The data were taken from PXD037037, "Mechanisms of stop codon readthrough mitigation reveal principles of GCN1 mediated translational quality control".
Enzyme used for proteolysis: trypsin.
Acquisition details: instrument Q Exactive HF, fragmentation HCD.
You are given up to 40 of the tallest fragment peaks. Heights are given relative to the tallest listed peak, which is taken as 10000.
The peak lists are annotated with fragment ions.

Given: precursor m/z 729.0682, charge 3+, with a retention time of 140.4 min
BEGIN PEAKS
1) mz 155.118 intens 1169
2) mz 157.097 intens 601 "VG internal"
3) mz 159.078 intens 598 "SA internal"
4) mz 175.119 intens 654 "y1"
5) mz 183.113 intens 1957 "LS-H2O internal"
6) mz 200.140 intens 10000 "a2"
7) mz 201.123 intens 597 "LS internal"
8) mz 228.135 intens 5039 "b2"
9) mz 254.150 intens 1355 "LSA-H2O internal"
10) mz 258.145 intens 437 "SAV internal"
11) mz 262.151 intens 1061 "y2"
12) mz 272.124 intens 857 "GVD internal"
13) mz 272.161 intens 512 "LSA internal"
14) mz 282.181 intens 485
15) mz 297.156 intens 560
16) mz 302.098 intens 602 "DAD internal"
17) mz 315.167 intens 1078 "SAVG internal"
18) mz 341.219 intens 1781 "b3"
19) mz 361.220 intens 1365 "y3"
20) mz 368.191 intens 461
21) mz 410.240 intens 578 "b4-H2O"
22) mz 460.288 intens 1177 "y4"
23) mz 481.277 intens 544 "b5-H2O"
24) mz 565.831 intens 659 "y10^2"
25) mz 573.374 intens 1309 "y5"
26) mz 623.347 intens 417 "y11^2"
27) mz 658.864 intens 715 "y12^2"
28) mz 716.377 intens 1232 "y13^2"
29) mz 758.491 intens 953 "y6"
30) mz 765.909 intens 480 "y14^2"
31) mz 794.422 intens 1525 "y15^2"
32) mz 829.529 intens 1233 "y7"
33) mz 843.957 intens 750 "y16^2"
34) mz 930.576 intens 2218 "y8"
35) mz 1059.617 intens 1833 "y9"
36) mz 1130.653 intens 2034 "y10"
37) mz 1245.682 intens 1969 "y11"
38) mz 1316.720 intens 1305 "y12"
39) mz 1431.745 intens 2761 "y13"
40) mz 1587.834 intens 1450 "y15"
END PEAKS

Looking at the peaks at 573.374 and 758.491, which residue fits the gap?
Delta = 185.117; match: lysine (K) with carbamidomethylation (residue mass 185.116).

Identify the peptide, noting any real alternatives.
1. NILSAVGVDADAETAK[Carbamidomethyl]LVVSR (90%)